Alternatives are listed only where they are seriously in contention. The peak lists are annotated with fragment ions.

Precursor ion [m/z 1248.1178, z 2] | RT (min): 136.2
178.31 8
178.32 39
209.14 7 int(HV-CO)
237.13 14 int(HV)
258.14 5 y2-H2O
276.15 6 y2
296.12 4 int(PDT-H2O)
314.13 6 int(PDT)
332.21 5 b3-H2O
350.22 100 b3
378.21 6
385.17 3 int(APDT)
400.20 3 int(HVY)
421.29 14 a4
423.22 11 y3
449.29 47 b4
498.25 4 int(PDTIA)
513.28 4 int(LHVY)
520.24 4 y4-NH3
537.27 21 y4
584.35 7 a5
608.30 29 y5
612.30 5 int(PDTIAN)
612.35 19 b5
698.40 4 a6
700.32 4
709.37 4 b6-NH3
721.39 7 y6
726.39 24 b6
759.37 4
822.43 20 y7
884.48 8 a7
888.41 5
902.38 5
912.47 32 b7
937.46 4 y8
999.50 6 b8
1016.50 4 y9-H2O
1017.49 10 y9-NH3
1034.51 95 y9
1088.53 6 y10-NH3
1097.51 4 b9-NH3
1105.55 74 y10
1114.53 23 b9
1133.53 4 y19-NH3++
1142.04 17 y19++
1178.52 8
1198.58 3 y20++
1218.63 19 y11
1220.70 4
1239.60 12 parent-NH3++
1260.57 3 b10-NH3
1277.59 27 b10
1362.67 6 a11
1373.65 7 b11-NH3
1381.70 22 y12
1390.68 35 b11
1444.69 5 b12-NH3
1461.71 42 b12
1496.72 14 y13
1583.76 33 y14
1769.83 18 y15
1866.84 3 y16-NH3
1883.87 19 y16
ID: VLHVYNWSDYIAPDTIANFEK
Conf.: 99%
Chemical formula: C117H167N27O34 | Calculated mass: 2494.2169 Da | Mass error: +1.7 ppm | Bond coverage: 19 of 20 | Precursor neutral mass: 2494.221 Da

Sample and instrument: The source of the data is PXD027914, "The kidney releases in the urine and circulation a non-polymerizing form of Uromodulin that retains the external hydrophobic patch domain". Recorded for this sample: organism: Homo sapiens; method: Orbitrap Fusion Lumos, trypsin digest, EThcD. Proteolytic enzyme: trypsin. The peptide ions were fragmented by HCD.